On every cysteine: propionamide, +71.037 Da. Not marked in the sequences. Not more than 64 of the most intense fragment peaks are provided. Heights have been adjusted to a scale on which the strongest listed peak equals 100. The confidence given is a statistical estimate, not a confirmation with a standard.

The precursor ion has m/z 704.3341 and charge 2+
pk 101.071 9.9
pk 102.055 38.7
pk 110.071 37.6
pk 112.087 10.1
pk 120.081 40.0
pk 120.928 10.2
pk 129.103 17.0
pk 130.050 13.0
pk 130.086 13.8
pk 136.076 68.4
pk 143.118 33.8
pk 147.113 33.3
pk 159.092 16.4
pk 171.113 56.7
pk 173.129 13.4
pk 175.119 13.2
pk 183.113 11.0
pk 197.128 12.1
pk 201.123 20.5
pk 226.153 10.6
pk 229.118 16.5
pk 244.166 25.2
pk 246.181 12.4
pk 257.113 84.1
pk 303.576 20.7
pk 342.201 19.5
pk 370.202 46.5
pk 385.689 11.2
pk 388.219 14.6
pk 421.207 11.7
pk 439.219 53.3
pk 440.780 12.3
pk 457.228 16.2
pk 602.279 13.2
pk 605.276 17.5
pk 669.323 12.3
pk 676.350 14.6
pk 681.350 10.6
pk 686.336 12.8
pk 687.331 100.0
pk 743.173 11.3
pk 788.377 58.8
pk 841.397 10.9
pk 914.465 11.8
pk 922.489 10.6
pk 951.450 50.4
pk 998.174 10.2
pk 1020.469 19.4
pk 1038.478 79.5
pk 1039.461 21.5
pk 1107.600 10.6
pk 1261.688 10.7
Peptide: [Formyl]-VEISYTPSDGSPK
Reliability: 0.90
PTMs: formylation on the N-terminus
Monoisotopic mass: 1406.6565 Da
Cleavages seen: 8 of 12
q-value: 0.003
Protein's organism: Bos taurus
Residues whose order the peaks leave open: V1-E2, P7-D9, G10-S11
What each peak is: imm(E) 102.055, y1-18 129.103, y1-17 130.086, imm(Y) 136.076, y1 147.113, internal-IS-28 173.129, internal-IS-18 183.113, internal-IS 201.123, y2-18 226.153, a2 229.118, y2 244.166, b2 257.113, a3 342.201, b3 370.202, y8-18^2 385.689, y4 388.219, b4-18 439.219, b4 457.228, b5-18 602.279, y7-18 669.323, y7 687.331, y8 788.377, y9 951.450, b9 1020.469, y10 1038.478

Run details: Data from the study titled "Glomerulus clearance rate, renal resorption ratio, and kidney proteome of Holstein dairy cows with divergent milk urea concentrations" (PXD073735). Source organism: Bos taurus. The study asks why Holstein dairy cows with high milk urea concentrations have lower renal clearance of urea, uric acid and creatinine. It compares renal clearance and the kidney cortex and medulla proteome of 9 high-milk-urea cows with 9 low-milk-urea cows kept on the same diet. Conditions of this sample: strain: German Holstein; material: kidney cortex and medulla; medium: total mixed ration, 15% crude protein. The protease used was trypsin. What were the spectra measured on? Q Exactive HF.